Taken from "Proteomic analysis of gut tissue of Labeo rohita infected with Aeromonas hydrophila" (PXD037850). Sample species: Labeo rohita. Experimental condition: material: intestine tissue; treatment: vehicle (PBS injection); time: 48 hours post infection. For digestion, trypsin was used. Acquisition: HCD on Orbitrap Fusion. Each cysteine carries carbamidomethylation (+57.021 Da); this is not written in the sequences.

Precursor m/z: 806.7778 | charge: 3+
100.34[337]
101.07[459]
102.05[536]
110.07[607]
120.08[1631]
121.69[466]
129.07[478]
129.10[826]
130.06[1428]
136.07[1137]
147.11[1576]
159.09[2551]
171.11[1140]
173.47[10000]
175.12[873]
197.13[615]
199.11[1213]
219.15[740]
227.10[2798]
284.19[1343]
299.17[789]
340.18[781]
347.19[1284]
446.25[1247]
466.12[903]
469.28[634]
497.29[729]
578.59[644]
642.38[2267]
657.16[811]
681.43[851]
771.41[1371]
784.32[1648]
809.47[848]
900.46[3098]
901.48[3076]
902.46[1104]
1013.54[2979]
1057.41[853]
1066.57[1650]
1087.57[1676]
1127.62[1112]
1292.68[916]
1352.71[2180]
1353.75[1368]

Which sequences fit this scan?
* VALINAVQQEPEILEEPVVAEK [0.99]

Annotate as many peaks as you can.
147.11 = y(1) | 347.19 = y(3) | 446.25 = y(4) | 642.38 = y(6) | 771.41 = y(7) | 900.46 = y(8) | 1013.54 = y(9) | 1352.71 = y(12) | 171.11 = b(2) | 284.19 = b(3) | 681.43 = b(7) | 809.47 = b(8) | 1066.57 = b(10) | 1292.68 = b(12) | 129.10 = y(1)-H2O | 299.17 = internal INA | 340.18 = internal PEI | 101.07 = imm. Q | 102.05 = imm. E

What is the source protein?
A-kinase anchor 12-like isoform X1 (ROHU_036451, A0A498NCA7), residues 1107 to 1128; the same sequence is also encoded elsewhere (other genes: 1).